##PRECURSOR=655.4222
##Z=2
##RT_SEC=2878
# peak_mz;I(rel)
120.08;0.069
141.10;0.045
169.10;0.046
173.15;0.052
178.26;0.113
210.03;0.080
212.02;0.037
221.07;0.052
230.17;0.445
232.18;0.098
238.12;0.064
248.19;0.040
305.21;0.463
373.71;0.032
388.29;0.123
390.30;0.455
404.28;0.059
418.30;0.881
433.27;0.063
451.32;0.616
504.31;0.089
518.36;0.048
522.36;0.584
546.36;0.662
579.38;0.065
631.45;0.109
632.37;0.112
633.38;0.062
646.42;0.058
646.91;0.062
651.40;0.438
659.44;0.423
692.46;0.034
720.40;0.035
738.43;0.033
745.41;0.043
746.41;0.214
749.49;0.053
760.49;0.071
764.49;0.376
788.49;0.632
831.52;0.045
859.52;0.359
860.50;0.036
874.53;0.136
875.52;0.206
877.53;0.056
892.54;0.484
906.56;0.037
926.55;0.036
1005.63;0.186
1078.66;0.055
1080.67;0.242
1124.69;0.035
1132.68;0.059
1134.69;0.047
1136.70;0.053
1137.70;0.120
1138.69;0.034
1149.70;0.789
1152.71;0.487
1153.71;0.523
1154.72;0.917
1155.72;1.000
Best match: [+304.2071]-VAALEAK[+304.2071] (high)
Modifications: a TMTpro tag on the N-terminus and a TMTpro tag on K7; Explained intensity: 36%; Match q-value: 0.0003
Fragment matches:
- cleaved tag, 305.21
- b1, 404.28
- y1, 451.32
- a3, 518.36
- y2, 522.36
- b3, 546.36
- a4, 631.45
- y3-H2O, 633.38
- precursor-H2O++, 646.42
- precursor-NH3++, 646.91
- y3, 651.40
- b4, 659.44
- a5, 760.49
- y4, 764.49
- b5, 788.49
- b6, 859.52
- y6, 906.56

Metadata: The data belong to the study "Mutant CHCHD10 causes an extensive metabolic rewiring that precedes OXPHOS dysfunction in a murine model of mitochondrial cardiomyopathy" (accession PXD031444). Species sampled: Mus musculus. Protease used: trypsin. Which instrument and fragmentation? Orbitrap Fusion Lumos and HCD.